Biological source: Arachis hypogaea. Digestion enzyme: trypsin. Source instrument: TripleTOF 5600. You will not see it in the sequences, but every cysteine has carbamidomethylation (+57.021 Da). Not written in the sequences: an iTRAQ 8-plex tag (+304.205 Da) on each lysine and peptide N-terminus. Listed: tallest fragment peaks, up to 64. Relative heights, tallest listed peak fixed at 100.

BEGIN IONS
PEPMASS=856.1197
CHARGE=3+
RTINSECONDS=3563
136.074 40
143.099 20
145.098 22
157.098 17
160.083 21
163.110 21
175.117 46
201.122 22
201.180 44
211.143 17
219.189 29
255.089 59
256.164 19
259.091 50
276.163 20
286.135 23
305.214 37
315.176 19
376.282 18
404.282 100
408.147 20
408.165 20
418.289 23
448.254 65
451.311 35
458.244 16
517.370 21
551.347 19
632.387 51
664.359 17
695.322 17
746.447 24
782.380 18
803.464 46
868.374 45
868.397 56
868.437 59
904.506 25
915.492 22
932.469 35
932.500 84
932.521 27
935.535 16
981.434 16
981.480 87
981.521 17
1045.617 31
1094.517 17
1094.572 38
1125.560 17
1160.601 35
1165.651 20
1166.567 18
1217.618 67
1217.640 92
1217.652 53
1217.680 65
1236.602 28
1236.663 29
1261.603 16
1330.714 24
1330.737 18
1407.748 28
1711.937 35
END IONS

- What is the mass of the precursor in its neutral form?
  Neutral mass: 2565.337 Da; formula: (m/z − 1.00728) × 3.

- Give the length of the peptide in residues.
  It contains 22 residues.

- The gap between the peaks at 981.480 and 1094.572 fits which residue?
  The peaks are 113.092 apart, matching leucine or isoleucine (L/I) with residue mass 113.084.

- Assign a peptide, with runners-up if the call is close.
  1. VLDNGEIDGIAALISSMDATTR (0.99)

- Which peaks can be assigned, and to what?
  175.117	y1+ +R
276.163	y2+ +T
448.254	y4+ +AT
868.374	y8+
981.480	y9+ +I
1094.572	y10+ +L
1236.602	y12+ +AA
404.282	b1+ +V
517.370	b2+ +L
632.387	b3+ +D
746.447	b4+ +N
803.464	b5+ +G
932.500	b6+ +E
1160.601	b8+ +ID
1217.640	b9+ +G
1330.714	b10+ +I
376.282	a1+
904.506	a6+
256.164	IAA internal
305.214	whole tag

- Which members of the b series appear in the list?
  b1, b2, b3, b4, b5, b6, b8, b9 and b10.

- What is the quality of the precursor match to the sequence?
  The deviation from the calculated m/z of 856.1160 is +4.3 ppm.

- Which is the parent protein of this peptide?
  Aminoacyl-transfer RNA synthetases class-II family profile domain-containing protein (Ahy_B05g076257, A0A444Z2V8), residues 414 to 435.